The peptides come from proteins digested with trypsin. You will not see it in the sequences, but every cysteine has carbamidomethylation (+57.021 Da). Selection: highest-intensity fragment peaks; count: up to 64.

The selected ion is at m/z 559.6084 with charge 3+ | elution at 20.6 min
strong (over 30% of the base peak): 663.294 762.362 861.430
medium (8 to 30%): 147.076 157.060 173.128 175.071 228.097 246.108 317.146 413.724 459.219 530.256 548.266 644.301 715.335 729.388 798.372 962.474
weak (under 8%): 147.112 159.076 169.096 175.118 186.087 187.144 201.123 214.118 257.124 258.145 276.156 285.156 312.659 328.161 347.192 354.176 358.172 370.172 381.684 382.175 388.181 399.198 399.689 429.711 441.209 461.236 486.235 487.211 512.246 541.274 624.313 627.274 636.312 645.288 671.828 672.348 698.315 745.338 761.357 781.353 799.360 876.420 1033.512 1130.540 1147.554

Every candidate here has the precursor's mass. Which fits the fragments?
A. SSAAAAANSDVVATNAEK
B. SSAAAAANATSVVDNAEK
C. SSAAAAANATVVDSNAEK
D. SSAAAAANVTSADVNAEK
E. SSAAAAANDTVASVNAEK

The answer is C.

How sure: confident
Identified fragments: 762.362 -> y7, 663.294 -> y6, 861.430 -> y8, 962.474 -> y9, 548.266 -> y5, 228.097 -> b3-H2O, 246.108 -> b3, 147.076 -> a2, 175.071 -> b2, 459.219 -> b6, 715.335 -> b9, 317.146 -> b4, 798.372 -> b10-H2O, 157.060 -> b2-H2O, 530.256 -> b7, 173.128 -> TV-CO internal, 644.301 -> b8, 388.181 -> b5, 636.312 -> y13-H2O++, 347.192 -> y3, 214.118 -> AAA internal, 186.087 -> AN internal, 370.172 -> b5-H2O, 441.209 -> b6-H2O, 1147.554 -> y11, 627.274 -> b8-NH3, 257.124 -> AAN internal, 201.123 -> TV internal, 1033.512 -> y10, 285.156 -> AAAA internal, 461.236 -> y4, 512.246 -> b7-H2O, 745.338 -> y7-NH3, 799.360 -> b10-NH3, 276.156 -> y2, 381.684 -> y7++, 328.161 -> AAAN internal, 671.828 -> y14-H2O++, 147.112 -> y1, 358.172 -> ANAT internal, 159.076 -> SA internal, 645.288 -> y6-H2O, 698.315 -> b9-NH3, 258.145 -> y2-H2O, 1130.540 -> y11-NH3